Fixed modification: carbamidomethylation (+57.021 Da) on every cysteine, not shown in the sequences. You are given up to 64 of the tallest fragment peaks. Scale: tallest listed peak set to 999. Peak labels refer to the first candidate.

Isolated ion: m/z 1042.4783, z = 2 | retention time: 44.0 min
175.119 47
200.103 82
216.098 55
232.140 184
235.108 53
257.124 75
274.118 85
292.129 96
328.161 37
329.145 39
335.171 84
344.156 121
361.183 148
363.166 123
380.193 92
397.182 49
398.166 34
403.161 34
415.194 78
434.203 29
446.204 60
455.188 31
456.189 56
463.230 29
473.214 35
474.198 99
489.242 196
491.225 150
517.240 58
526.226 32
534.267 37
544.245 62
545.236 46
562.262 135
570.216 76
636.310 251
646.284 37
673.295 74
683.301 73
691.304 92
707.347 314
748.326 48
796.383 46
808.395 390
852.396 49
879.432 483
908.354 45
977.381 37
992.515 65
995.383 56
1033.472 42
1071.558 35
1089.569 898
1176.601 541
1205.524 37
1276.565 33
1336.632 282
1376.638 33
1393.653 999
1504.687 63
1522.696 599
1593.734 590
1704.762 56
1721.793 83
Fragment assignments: y1 +R at 175.119, y2 +G at 232.140, y3 +E at 361.183, y4 +Q at 489.242, y5 +F at 636.310, y6 +A at 707.347, y7 +T at 808.395, y8 +A at 879.432, y9 +I at 992.515, y10 +P at 1089.569, y11 +S at 1176.601, y12 +C at 1336.632, y13 +G at 1393.653, y14 +E at 1522.696, y15 +A at 1593.734, y16 +Q at 1721.793, b2 +FS at 235.108, b3 +G at 292.129, b4 +A at 363.166, b5 +Q at 491.225, b6 +A at 562.262, b7 +E at 691.304, b8 +G at 748.326, b9 +C at 908.354, b10 +S at 995.383, b12 +PI at 1205.524, b13 +A at 1276.565, y3-NH3 at 344.156, y10-H2O at 1071.558, y13-NH3 at 1376.638, y14-H2O at 1504.687, y16-NH3 at 1704.762, y16-H2O++ at 852.396, b3-H2O at 274.118, b5-H2O at 473.214, b5-NH3 at 474.198, b6-NH3 at 545.236, b7-H2O at 673.295, b10-H2O at 977.381, a4 at 335.171, a5 at 463.230, a6 at 534.267, prec-H2O++ at 1033.472, int AQ at 200.103, int SGA at 216.098, int GAQ at 257.124, int GAQA at 328.161, int QAE at 329.145
Peptide call: FSGAQAEGCSPIATAFQEGR
Confidence in the match: 99%
Lower-ranked matches: none found
Monoisotopic mass: 2082.9429 Da
Error: -0.4 ppm
Share of listed intensity explained: 91%
Bond coverage: 18 of 19
Species: Synechocystis sp.
Neutral mass: 2082.942 Da

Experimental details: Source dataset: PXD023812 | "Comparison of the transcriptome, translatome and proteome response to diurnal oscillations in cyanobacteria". Organism of origin: Synechocystis sp. PCC 6803 substr. GT-I. Recorded for this sample: strain: PCC 6803 substrain GT-I; material: cells; medium: BG-11; setting: turbidostat photobioreactor, artificial day-night light regime, 7% CO2. The proteins were cleaved with trypsin. Fragmentation: HCD; instrument: Q Exactive HF.